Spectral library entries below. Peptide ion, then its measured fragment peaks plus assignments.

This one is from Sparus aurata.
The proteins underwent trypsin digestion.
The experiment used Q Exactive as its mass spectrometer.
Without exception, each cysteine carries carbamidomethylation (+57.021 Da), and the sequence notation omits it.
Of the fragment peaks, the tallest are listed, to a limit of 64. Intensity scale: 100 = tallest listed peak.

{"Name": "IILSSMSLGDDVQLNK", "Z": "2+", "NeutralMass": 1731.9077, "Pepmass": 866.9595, "msms": [[120.081,47],[129.102,20,"y1-H2O"],[130.086,10,"y1-NH3"],[136.075,9],[147.112,17,"y1"],[175.118,9],[183.112,8],[185.164,47],[199.180,99,"a2"],[201.123,19],[203.113,8],[213.159,66],[227.174,100,"b2"],[232.139,14],[233.164,41],[243.133,9],[244.165,15],[261.158,43,"y2"],[262.138,9],[270.144,14],[296.196,11,"internal ILS-H2O"],[314.145,10],[314.206,8,"internal ILS"],[315.204,14],[340.258,12,"b3"],[360.227,36],[367.232,7],[374.238,19,"y3"],[383.228,9],[390.201,11],[403.199,12],[409.280,8,"b4-H2O"],[448.213,36],[502.297,18,"y4"],[516.283,7],[547.282,16],[601.365,16,"y5"],[618.317,21],[628.290,9],[632.372,12],[672.389,9],[689.354,41],[788.423,24],[790.393,9],[888.438,54,"y8"],[903.449,21],[1001.524,20,"y9"],[1006.463,27],[1018.476,21],[1045.498,7],[1088.553,37,"y10"],[1105.535,16],[1133.501,58],[1174.539,8],[1218.615,12],[1219.599,18,"y11"],[1244.535,16],[1262.544,74],[1306.630,20,"y12"],[1375.630,40],[1393.657,33,"y13"],[1506.743,17,"y14"],[1507.740,24,"y14 M+1"],[1522.697,36]]}
Confidence in the match: 0.99

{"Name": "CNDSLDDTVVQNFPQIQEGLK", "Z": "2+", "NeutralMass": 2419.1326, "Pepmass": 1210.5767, "msms": [[204.085,6],[226.117,8,"internal PQ"],[230.058,5],[258.052,4,"b2-NH3"],[275.079,15,"b2"],[299.097,3],[316.150,4,"internal DSL"],[317.216,10,"y3"],[339.201,4,"internal PQI"],[373.080,7,"b3-NH3"],[390.105,19,"b3"],[413.165,6],[428.213,3,"internal IQEG"],[428.249,5,"y4-H2O"],[431.175,5,"internal DSLD"],[442.101,5],[446.259,13,"y4"],[459.126,12,"b4-H2O"],[460.109,8,"b4-NH3"],[467.260,6,"internal PQIQ"],[477.138,11,"b4"],[555.185,6],[556.307,6,"y5-H2O"],[557.288,10,"y5-NH3"],[562.226,3,"a5"],[572.211,6,"b5-H2O"],[574.316,21,"y5"],[590.224,5,"b5"],[596.302,6,"internal PQIQE"],[653.322,3,"internal PQIQEG"],[687.399,18,"y6"],[705.246,10,"b6"],[766.406,5],[785.242,3],[802.264,3,"b7-H2O"],[820.274,6,"b7"],[868.273,4],[886.292,6],[895.495,5],[903.312,10,"b8-H2O"],[904.299,7,"b8-NH3"],[912.509,100,"y8"],[921.321,5,"b8"],[984.371,4],[985.353,7],[1002.379,7,"b9-H2O"],[1020.391,4,"b9"],[1059.578,30,"y9"],[1101.449,4,"b10-H2O"],[1119.455,4,"b10"],[1156.594,5,"y10-NH3"],[1173.619,24,"y10"],[1256.699,3],[1283.664,4,"y11-H2O"],[1284.656,25,"y11-NH3"],[1301.678,24,"y11"],[1384.720,4],[1400.748,37,"y12"],[1491.601,5,"b13-NH3"],[1499.818,14,"y13"],[1600.865,6,"y14"],[1715.888,5,"y15"],[1716.883,8,"y15 M+1"],[1830.919,9,"y16"]]}
Confidence in the match: 0.99

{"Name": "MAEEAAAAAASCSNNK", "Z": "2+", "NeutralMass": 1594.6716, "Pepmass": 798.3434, "msms": [[110.071,24],[110.504,31],[129.102,73,"y1-H2O"],[130.085,18,"y1-NH3"],[144.332,34],[147.112,23,"y1"],[169.096,38],[175.089,19,"a2"],[175.118,61],[196.454,33],[201.085,27],[203.083,54,"b2"],[214.117,18,"internal AAA"],[216.097,19],[259.091,24],[268.164,29],[282.894,32],[312.117,24,"internal AEE-H2O"],[330.128,49,"internal AEE"],[332.126,35,"b3"],[341.181,16],[375.197,28,"y3"],[383.154,18],[401.164,28,"internal AEEA"],[421.253,20],[438.305,30],[442.025,29],[461.169,18,"b4"],[462.227,22,"y4"],[472.201,26],[481.238,25],[482.241,65],[492.327,36],[500.269,21],[520.321,30],[521.326,32],[554.286,22],[571.299,17],[599.311,17],[610.324,17],[622.255,31,"y5"],[647.796,41],[651.361,20],[652.366,23],[674.277,20,"b7"],[709.289,50,"y6"],[728.413,22],[735.346,23],[757.672,18],[780.326,70,"y7"],[780.457,25],[781.932,21],[785.829,36],[851.366,94,"y8"],[888.444,78],[922.399,73,"y9"],[922.563,17],[993.436,100,"y10"],[1064.472,74,"y11"],[1130.582,26],[1134.417,22],[1135.515,29,"y12"],[1183.586,30],[1229.657,25]]}
Confidence in the match: 0.99

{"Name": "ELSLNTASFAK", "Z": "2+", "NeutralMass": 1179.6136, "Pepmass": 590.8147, "msms": [[84.045,16,"immonium E-H2O"],[84.081,35,"immonium K-NH3"],[86.097,100,"immonium L/I"],[88.104,17],[89.066,17],[89.345,17],[92.654,93],[93.282,15],[101.138,16],[110.495,21],[113.869,15],[119.022,16],[120.081,23,"immonium F"],[129.102,65,"y1-H2O"],[144.323,16],[145.097,28],[147.112,22,"y1"],[149.206,17],[153.875,17],[155.834,16],[170.413,15],[173.128,28],[191.930,20],[196.437,18],[206.460,16],[215.139,62,"a2"],[241.597,16],[243.134,19,"b2"],[248.770,19],[282.682,17],[411.578,20],[411.609,18],[441.988,23],[452.250,22,"y4"],[511.004,19],[557.342,17],[624.331,22,"y6"],[642.568,18],[653.190,19],[738.377,39,"y7"],[852.282,17],[938.489,27,"y9"]]}
Confidence in the match: 0.99